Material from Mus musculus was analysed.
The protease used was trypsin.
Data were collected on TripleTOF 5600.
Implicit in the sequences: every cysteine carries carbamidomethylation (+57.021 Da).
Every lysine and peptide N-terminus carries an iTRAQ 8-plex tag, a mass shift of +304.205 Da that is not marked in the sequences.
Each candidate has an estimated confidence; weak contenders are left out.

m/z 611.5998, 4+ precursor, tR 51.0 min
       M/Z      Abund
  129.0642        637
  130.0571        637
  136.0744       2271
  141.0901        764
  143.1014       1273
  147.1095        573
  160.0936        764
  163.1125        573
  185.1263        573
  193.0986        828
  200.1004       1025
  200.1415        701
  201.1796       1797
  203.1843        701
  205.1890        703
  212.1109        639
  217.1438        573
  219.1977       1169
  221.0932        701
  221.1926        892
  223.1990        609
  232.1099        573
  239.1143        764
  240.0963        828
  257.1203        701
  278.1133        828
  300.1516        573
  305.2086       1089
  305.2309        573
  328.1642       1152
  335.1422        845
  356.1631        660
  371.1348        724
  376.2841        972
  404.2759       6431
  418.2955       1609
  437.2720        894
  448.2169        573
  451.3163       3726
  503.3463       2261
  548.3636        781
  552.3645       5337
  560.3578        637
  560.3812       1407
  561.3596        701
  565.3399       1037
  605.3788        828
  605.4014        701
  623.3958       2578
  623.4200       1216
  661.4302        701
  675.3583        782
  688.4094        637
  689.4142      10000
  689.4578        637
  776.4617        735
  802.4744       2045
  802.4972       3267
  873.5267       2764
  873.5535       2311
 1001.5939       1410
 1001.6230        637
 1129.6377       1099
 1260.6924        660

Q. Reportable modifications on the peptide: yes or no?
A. No, there is none to report.

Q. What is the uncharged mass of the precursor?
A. M = (m/z − 1.00728) × 4 = 2442.370 Da.

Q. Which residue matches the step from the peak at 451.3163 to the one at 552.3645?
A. The match is threonine (T): gap 101.0482, residue mass 101.0477.

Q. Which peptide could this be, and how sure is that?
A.
#1 VVGELAQQMIGYNLATK [secure, 99%]

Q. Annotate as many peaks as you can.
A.
  136.0744 immonium Y
  185.1263 internal-LA
  193.0986 internal-GY-CO
  200.1004 internal-AQ
  221.0932 internal-GY
  278.1133 internal-YN
  376.2841 a1
  404.2759 b1
  448.2169 internal-IGYN
  451.3163 y1
  503.3463 b2
  552.3645 y2
  560.3812 b3
  605.4014 y3-H2O
  623.3958 y3
  689.4142 b4
  802.4972 b5
  873.5267 b6
  1001.5939 b7
  1129.6377 b8
  1260.6924 b9